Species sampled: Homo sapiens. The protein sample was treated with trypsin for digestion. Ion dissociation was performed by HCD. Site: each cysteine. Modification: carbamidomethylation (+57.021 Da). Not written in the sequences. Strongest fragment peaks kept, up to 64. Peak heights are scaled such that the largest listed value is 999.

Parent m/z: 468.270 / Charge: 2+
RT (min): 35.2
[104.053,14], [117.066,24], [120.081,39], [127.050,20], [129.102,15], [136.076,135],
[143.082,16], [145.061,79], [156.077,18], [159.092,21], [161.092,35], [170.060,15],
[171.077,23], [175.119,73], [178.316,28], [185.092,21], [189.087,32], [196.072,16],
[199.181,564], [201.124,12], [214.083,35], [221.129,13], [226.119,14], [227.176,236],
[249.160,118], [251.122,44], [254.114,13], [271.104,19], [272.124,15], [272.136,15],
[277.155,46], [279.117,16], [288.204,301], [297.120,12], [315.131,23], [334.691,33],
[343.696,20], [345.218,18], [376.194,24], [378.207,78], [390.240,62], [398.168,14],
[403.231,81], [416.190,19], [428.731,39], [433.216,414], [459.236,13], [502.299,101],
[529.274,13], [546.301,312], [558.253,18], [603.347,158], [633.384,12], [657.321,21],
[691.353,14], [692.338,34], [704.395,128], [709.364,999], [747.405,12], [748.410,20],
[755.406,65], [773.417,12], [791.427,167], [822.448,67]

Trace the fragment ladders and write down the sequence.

Precursor m/z 468.270 at 2+ works out to 934.525 Da neutral mass.

y fragments, read from the C-terminus, starting with one water and one proton (19.018):
y1 175.119: +156.101 = R
y3 376.194: +201.075 = a gap that may be N + S (this step gives no order)
y4 433.216: +57.022 = G
y5 546.301: +113.085 = L/I
y6 709.364: +163.063 = Y
y7 822.448: +113.084 = L/I
Beyond the last y ion, up to the whole peptide (MH+): 113.08 = L/I

From a start of one proton (1.007), the b ions read from the N-terminal end:
b2 227.176: +226.169 = a gap consistent with L/I + L/I
b3 390.240: +163.064 = Y

What the steps support is LLYLG[gap 201.075]R; they leave the rest open. L stands for leucine or isoleucine, which have the same mass.

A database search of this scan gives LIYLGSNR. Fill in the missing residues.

- SN: calculated 201.075, observed 201.075
Calculated mass 934.524 Da; observed 934.525 Da.

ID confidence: firm
Peak identities: 709.36 y6 | 199.18 a2 | 433.22 y4 | 546.30 y5 | 227.18 b2 | 136.08 imm Y | 249.16 int IY-CO | 145.06 int GS | 175.12 y1 | 822.45 y7 | 390.24 b3 | 277.16 int IY | 692.34 y6-NH3 | 117.07 int GS-CO | 376.19 y3 | 127.05 int GS-H2O | 416.19 y4-NH3 | 272.14 y2-NH3 | 691.35 y6-H2O | 529.27 y5-NH3